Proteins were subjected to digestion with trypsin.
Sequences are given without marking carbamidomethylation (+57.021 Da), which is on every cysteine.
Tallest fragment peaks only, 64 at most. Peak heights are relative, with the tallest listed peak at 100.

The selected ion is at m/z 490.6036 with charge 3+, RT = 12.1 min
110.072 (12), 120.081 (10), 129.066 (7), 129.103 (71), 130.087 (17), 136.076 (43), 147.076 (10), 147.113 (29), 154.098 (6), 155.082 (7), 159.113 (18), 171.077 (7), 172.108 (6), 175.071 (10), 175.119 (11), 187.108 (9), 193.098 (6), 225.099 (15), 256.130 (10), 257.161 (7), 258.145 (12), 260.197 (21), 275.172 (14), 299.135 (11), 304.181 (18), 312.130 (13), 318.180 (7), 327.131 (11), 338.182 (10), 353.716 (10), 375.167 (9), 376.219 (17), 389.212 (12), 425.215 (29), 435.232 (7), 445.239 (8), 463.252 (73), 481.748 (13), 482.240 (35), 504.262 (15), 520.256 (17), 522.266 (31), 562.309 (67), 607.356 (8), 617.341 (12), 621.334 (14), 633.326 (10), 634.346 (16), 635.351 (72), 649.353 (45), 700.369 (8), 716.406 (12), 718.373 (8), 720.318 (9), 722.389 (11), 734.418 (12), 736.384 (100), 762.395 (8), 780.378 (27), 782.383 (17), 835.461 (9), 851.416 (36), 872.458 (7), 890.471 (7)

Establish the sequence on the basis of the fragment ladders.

In neutral form, the 3+ precursor at m/z 490.6036 has a mass of 1468.789 Da.

Stepping through the y ions from the C-terminus, beginning from water plus a proton (19.018):
y1 147.113: +128.095 = K
y2 275.172: +128.059 = Q
y3 376.219: +101.047 = T
y4 463.252: +87.033 = S
y6 649.353: +186.101 = a gap that could be S + V
y7 736.384: +87.031 = S
What remains between the final y ion and the whole peptide (MH+)? 733.41 = a stretch that the mass alone does not identify

b series, read from the N-terminus, beginning at a proton (1.007):
b(n) 338.182: +337.175 = a stretch that the mass alone does not identify
b(n) 425.215: +87.033 = S
b(n) 522.266: +97.051 = P
b(n) 635.351: +113.085 = L/I
b(n) 734.418: +99.067 = V

So far the sequence reads <gap 337.175>SPLVS<gap 186.101>STQK, with masses in place of the unread parts. Leu and Ile weigh the same, so both are written L.

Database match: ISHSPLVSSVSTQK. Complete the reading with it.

337.175: ISH, 337.175 by calculation
186.101: SV, 186.100 by calculation
Whole peptide: calculated 1468.789 Da, measured 1468.789.

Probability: 0.99
Marked peaks: immonium H at 110.072, y1-H2O at 129.103, y1-NH3 at 130.087, int. SS-CO at 147.076, y1 at 147.113, int. VS-CO at 159.113, int. SS at 175.071, int. VS at 187.108, int. SH at 225.099, y2-H2O at 257.161, y2-NH3 at 258.145, y2 at 275.172, int. SHS at 312.130, b6²⁺ at 318.180, b3 at 338.182, y3 at 376.219, b4 at 425.215, int. HSPL at 435.232, y4-H2O at 445.239, y4 at 463.252, b5-H2O at 504.262, b5 at 522.266, a6 at 607.356, b6-H2O at 617.341, b6 at 635.351, y6 at 649.353, b7-H2O at 716.406, y7-H2O at 718.373, b7 at 734.418, y7 at 736.384, b9-H2O at 890.471